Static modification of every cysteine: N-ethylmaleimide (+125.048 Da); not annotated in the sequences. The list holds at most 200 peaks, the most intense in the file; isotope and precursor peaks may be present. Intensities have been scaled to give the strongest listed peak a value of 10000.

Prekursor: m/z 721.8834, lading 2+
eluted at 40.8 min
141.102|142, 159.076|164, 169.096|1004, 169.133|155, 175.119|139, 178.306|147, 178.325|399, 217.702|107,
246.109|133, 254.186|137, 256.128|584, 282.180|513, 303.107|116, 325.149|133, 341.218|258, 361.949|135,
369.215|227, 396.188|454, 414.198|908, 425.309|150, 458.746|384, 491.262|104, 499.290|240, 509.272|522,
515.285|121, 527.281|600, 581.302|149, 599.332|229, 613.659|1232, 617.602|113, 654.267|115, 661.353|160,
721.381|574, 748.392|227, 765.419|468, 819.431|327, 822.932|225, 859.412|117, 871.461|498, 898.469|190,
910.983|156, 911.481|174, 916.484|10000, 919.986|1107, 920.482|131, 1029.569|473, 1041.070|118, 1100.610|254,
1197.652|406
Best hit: SASPAIPASSVSAAAR
Confidence: 0.99
Runners-up: none close
Molecular formula: C60H103N19O22 | Precursor mass error: -0.2 ppm | Intensity explained: 73% | Backbone bonds with an ion: 9 of 15 | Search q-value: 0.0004 | Observed mass: 1441.752 Da | Stretches of unproven order: S1-A2, S10-A15
Fragment assignments: 175.12 y1; 661.35 y7; 748.39 y8; 819.43 y9; 916.48 y10; 458.75 y10²⁺; 1029.57 y11; 515.29 y11²⁺; 1100.61 y12; 1197.65 y13; 599.33 y13²⁺; 159.08 b2; 246.11 b3; 414.20 b5; 527.28 b6; 898.47 y10-H2O; 325.15 b4-H2O; 396.19 b5-H2O; 509.27 b6-H2O; 499.29 a6; 141.10 int(PA-CO); 169.10 int(PA); 256.13 int(ASP); 282.18 int(PAI); 369.22 int(SPAI)

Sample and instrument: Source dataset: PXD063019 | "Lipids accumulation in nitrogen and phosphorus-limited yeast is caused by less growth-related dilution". Organisms in this study: Yarrowia lipolytica and Rhodotorula toruloides. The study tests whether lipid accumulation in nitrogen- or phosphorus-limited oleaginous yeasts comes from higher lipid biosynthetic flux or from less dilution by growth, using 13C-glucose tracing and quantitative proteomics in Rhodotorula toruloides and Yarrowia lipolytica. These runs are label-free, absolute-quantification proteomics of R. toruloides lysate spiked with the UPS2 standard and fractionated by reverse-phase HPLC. Sample conditions: strain: IFO0880; material: cells; method: label-free data-dependent acquisition, Orbitrap Fusion Lumos. Protein cleavage by trypsin. Fragmentation method: HCD.